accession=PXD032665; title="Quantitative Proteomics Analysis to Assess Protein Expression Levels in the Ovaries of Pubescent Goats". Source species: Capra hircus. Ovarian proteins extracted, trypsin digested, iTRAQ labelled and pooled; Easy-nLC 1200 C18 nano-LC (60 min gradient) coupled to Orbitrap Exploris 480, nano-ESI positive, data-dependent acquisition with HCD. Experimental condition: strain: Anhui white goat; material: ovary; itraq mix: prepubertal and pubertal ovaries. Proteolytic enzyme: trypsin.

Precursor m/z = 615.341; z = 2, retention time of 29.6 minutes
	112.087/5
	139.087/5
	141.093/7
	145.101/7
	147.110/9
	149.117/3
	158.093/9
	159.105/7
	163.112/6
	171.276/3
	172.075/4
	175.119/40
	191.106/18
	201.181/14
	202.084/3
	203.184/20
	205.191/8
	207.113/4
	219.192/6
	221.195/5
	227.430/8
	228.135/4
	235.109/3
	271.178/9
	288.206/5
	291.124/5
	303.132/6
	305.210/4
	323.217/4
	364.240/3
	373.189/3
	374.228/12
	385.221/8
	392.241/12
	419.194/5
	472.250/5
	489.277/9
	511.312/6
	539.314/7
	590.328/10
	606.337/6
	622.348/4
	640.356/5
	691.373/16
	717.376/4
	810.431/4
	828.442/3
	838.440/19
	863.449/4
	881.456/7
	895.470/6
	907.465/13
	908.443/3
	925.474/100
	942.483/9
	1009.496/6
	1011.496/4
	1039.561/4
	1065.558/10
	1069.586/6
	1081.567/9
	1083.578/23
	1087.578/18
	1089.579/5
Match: (+304.21)-SFTTSNIR
Certainty: 0.99
Other contenders: none found
Mods: an iTRAQ 8-plex tag on the N-terminus; Chemical formula: C46[13C]7H88N15[15N]O17; Share of listed intensity explained: 35%; Bond coverage: 7 of 7; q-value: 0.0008
Labelled peaks: 175.119: y1, 838.440: y7, 691.373: y6, 392.241: b1, 590.328: y5, 271.178: y2-17, 489.277: y4, 942.483: b6, 158.093: y1-17, 385.221: y3-17, 539.314: b2, 606.337: precursor-18^2, 511.312: a2, 303.132: TSN internal, 288.206: y2, 640.356: b3, 112.087: imm R-17, 472.250: y4-17, 810.431: b5-18, 622.348: b3-18, 305.210: whole tag, 228.135: NI internal, 828.442: b5, 202.084: SN internal